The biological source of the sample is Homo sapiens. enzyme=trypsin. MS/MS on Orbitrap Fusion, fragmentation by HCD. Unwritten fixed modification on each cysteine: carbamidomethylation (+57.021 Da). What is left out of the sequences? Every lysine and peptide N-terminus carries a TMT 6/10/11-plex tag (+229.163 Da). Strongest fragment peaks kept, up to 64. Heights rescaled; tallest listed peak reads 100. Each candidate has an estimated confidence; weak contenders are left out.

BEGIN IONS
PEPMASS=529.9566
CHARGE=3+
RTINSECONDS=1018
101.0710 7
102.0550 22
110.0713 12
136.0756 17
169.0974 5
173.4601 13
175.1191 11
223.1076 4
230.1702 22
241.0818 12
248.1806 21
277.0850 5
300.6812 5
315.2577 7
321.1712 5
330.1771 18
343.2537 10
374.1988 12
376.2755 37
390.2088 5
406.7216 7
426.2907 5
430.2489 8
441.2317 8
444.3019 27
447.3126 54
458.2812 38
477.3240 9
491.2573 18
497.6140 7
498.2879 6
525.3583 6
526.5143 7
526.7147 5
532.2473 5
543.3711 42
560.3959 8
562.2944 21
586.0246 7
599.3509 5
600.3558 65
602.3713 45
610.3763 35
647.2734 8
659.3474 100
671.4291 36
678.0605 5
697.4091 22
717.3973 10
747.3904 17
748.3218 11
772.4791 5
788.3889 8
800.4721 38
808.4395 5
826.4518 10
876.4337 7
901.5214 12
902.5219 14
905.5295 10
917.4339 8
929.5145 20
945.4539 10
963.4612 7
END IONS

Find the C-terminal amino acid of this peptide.
Arginine (R)

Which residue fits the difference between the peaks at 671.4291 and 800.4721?
It works out to 129.0430, which fits glutamate (E) (residue mass 129.0426).

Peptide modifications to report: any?
No, none to report.

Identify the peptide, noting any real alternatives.
LTVQEEPATTNR
Assignment confidence: 99%

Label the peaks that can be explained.
101.0710	imm Q
102.0550	imm E
175.1191	y1
230.1702	intact tag
315.2577	a1
321.1712	y6-H2O++
330.1771	y6++
343.2537	b1
390.2088	y3
426.2907	b2-H2O
444.3019	b2
491.2573	y4
525.3583	b3-H2O
543.3711	b3
562.2944	y5
659.3474	y6
671.4291	b4
772.4791	a5
788.3889	y7
800.4721	b5
901.5214	a6
917.4339	y8
929.5145	b6

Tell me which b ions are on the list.
b1, b2, b3, b4, b5 and b6.

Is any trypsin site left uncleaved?
No missed cleavages.

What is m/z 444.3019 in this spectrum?
What appears at m/z 444.3019 is b2, namely the first 2 residues (LT), charge 1+.